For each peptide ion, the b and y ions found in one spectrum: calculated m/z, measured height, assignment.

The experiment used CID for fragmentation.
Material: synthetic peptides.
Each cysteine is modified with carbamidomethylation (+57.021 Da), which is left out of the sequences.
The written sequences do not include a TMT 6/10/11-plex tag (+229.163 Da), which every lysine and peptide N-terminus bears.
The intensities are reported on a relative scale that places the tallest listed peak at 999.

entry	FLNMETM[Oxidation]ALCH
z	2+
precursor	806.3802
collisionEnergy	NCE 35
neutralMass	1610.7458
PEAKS
(316.107,451) = y2;
(377.239,97) = b1;
(429.191,129) = y3;
(490.323,97) = b2;
(500.229,161) = y4;
(604.366,129) = b3;
(618.265,32) = y10^2+;
(647.264,97) = y5;
(735.406,193) = b4;
(748.312,226) = y6;
(864.449,419) = b5;
(877.354,32) = y7;
(965.496,258) = b6;
(1008.395,64) = y8;
(1112.532,193) = b7;
(1122.438,97) = y9;
(1183.569,419) = b8;
(1235.522,97) = y10;
(1296.653,999) = b9;
(1456.684,902) = b10

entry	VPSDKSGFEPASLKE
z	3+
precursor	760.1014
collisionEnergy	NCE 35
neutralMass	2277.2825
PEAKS
(329.239,130) = b1;
(493.308,10) = b5^2+;
(505.318,40) = y2;
(536.824,20) = b6^2+;
(565.335,20) = b7^2+;
(618.402,20) = y3;
(628.350,150) = b4;
(638.869,50) = b8^2+;
(647.348,10) = y10^2+;
(703.390,190) = b9^2+;
(705.434,70) = y4;
(776.472,20) = y5;
(787.435,40) = b11^2+;
(825.977,250) = y11^2+;
(830.951,20) = b12^2+;
(873.524,280) = y6;
(883.490,20) = y12^2+;
(887.493,20) = b13^2+;
(927.006,20) = y13^2+;
(975.533,999) = y14^2+;
(985.608,10) = b5;
(1002.567,40) = y7;
(1149.635,10) = y8;
(1206.657,20) = y9;
(1293.689,10) = y10;
(1405.773,10) = b9

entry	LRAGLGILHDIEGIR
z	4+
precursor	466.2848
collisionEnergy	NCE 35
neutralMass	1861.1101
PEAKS
(175.119,20) = y1;
(345.224,100) = y3;
(387.587,190) = b9^3+;
(399.263,20) = b6^2+;
(420.222,120) = y7^2+;
(425.929,999) = b10^3+;
(455.805,90) = b7^2+;
(474.267,190) = y4;
(476.764,10) = y8^2+;
(507.295,120) = y14^3+;
(512.347,500) = b8^2+;
(525.645,70) = b13^3+;
(561.817,20) = y10^2+;
(570.393,10) = b3;
(580.877,40) = b9^2+;
(587.351,180) = y5;
(638.390,70) = b10^2+;
(702.378,230) = y6;
(787.964,10) = b13^2+;
(839.437,10) = y7;
(910.604,30) = b7

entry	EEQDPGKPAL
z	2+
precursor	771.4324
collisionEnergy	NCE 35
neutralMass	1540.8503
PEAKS
(359.213,30) = b1;
(488.255,60) = b2;
(616.314,40) = b3;
(621.840,360) = b7^2+;
(657.450,30) = y4;
(670.367,20) = b8^2+;
(705.885,120) = b9^2+;
(714.471,60) = y5;
(731.341,999) = b4;
(811.524,869) = y6;
(885.415,10) = b6;
(926.551,20) = y7;
(1054.609,30) = y8;
(1183.652,20) = y9;
(1242.673,20) = b7

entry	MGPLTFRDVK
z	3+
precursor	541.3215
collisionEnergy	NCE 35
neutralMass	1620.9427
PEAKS
(188.642,40) = y1^2+;
(361.211,170) = b1;
(373.740,70) = y4^2+;
(376.276,599) = y1;
(418.232,230) = b2;
(447.274,110) = y5^2+;
(475.344,739) = y2;
(497.798,60) = y6^2+;
(515.285,40) = b3;
(516.797,370) = b7^2+;
(554.340,20) = y7^2+;
(574.310,999) = b8^2+;
(590.371,659) = y3;
(602.866,220) = y8^2+;
(623.844,140) = b9^2+;
(628.369,390) = b4;
(631.377,859) = y9^2+;
(729.417,599) = b5;
(746.472,40) = y4;
(876.485,180) = b6;
(893.541,20) = y5;
(994.588,10) = y6;
(1107.672,20) = y7;
(1147.613,20) = b8

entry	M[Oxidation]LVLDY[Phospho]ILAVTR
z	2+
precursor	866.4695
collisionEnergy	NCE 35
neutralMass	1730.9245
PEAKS
(276.167,70) = y2;
(375.235,120) = y3;
(377.206,110) = b1;
(446.272,120) = y4;
(458.239,10) = y7^2+;
(490.290,140) = b2;
(515.752,10) = y8^2+;
(559.356,60) = y5;
(572.294,20) = y9^2+;
(589.358,210) = b3;
(672.440,40) = y6;
(702.442,100) = b4;
(817.469,999) = b5;
(915.470,509) = y7;
(1030.497,160) = y8;
(1060.499,60) = b6;
(1143.581,519) = y9;
(1173.583,100) = b7;
(1242.649,260) = y10;
(1286.667,100) = b8;
(1355.733,190) = y11;
(1357.704,180) = b9;
(1456.772,90) = b10;
(1557.820,20) = b11

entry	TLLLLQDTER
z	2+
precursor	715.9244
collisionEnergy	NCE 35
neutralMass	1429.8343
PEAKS
(304.162,40) = y2;
(331.218,180) = b1;
(405.209,919) = y3;
(444.302,320) = b2;
(520.236,120) = y4;
(557.386,529) = b3;
(648.295,170) = y5;
(670.470,589) = b4;
(761.379,290) = y6;
(783.554,420) = b5;
(874.463,400) = y7;
(911.613,210) = b6;
(987.547,370) = y8;
(1026.640,999) = b7;
(1100.631,280) = y9;
(1127.687,50) = b8;
(1256.730,220) = b9

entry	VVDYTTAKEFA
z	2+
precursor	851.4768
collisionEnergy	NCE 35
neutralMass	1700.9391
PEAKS
(329.239,210) = b1;
(428.307,190) = b2;
(543.334,999) = b3;
(668.897,430) = b8^2+;
(706.397,140) = b4;
(723.424,160) = y4;
(733.419,979) = b9^2+;
(794.461,260) = y5;
(807.445,779) = b5;
(895.509,170) = y6;
(908.493,60) = b6;
(979.530,70) = b7;
(996.556,270) = y7;
(1159.620,869) = y8;
(1274.647,260) = y9;
(1373.715,350) = y10

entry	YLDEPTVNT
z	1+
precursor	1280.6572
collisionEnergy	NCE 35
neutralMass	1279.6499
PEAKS
(393.234,70) = b1;
(506.318,100) = b2;
(531.277,30) = y5;
(621.345,999) = b3;
(750.387,879) = b4;
(847.440,40) = b5;
(888.431,10) = y8;
(948.488,260) = b6;
(1047.556,659) = b7;
(1161.599,669) = b8

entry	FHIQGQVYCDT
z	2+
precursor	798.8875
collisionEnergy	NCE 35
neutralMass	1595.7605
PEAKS
(377.239,70) = b1;
(395.123,80) = y3;
(470.764,180) = b6^2+;
(514.298,90) = b2;
(520.298,370) = b7^2+;
(558.186,120) = y4;
(601.830,230) = b8^2+;
(610.772,60) = y10^2+;
(627.382,170) = b3;
(657.255,80) = y5;
(681.845,240) = b9^2+;
(739.358,999) = b10^2+;
(755.440,250) = b4;
(812.462,40) = b5;
(842.335,50) = y7;
(940.520,220) = b6;
(970.393,70) = y8;
(1039.589,509) = b7;
(1083.478,30) = y9;
(1202.652,260) = b8;
(1220.536,20) = y10

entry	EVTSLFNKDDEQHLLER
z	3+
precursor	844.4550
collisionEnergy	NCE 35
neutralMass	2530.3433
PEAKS
(304.162,22) = y2;
(359.213,176) = b1;
(417.246,66) = y3;
(458.281,121) = b2;
(462.749,11) = y7^2+;
(530.330,88) = y4;
(559.329,99) = b3;
(577.775,22) = y9^2+;
(667.389,154) = y5;
(689.411,33) = b8^2+;
(756.404,66) = y10^2+;
(795.447,351) = y6;
(804.438,999) = b10^2+;
(813.426,318) = y11^2+;
(886.960,110) = y12^2+;
(906.513,176) = b6;
(924.490,823) = y7;
(932.988,274) = b12^2+;
(943.502,55) = y13^2+;
(987.018,55) = y14^2+;
(1001.518,154) = b13^2+;
(1020.556,88) = b7;
(1039.517,494) = y8;
(1058.060,121) = b14^2+;
(1087.076,187) = y16^2+;
(1114.602,88) = b15^2+;
(1154.544,88) = y9;
(1179.123,505) = b16^2+;
(1492.841,22) = b9;
(1511.802,22) = y10;
(1607.868,22) = b10;
(1625.844,22) = y11

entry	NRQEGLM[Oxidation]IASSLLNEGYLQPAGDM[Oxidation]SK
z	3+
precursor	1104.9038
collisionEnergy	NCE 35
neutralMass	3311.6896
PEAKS
(376.276,49) = y1;
(463.308,37) = y2;
(475.744,74) = y7^2+;
(539.774,12) = y8^2+;
(596.316,12) = y9^2+;
(610.343,74) = y3;
(629.842,25) = b9^2+;
(673.358,12) = b10^2+;
(716.874,37) = b11^2+;
(725.370,25) = y4;
(757.415,62) = b4;
(770.879,12) = y12^2+;
(773.416,49) = b12^2+;
(782.392,49) = y5;
(814.437,25) = b5;
(827.901,37) = y13^2+;
(829.958,123) = b13^2+;
(853.429,37) = y6;
(886.980,123) = b14^2+;
(927.521,25) = b6;
(940.985,25) = y15^2+;
(950.481,691) = y7;
(951.501,358) = b15^2+;
(980.012,111) = b16^2+;
(984.501,12) = y16^2+;
(1028.017,25) = y17^2+;
(1061.544,370) = b17^2+;
(1063.536,49) = y18^2+;
(1074.556,37) = b7;
(1078.540,136) = y8;
(1118.086,148) = b18^2+;
(1120.078,12) = y19^2+;
(1182.115,999) = b19^2+;
(1191.624,86) = y9;
(1193.595,12) = y20^2+;
(1258.677,25) = b9;
(1266.160,74) = b21^2+;
(1294.671,37) = b22^2+;
(1352.184,259) = b23^2+;
(1354.687,37) = y10;
(1407.199,12) = y24^2+;
(1411.709,99) = y11;
(1432.742,49) = b11;
(1469.218,25) = b25^2+;
(1485.249,37) = y25^2+;
(1540.751,25) = y12;
(1545.826,49) = b12;
(1654.794,25) = y13;
(1658.910,37) = b13;
(1767.878,12) = y14;
(1901.995,12) = b15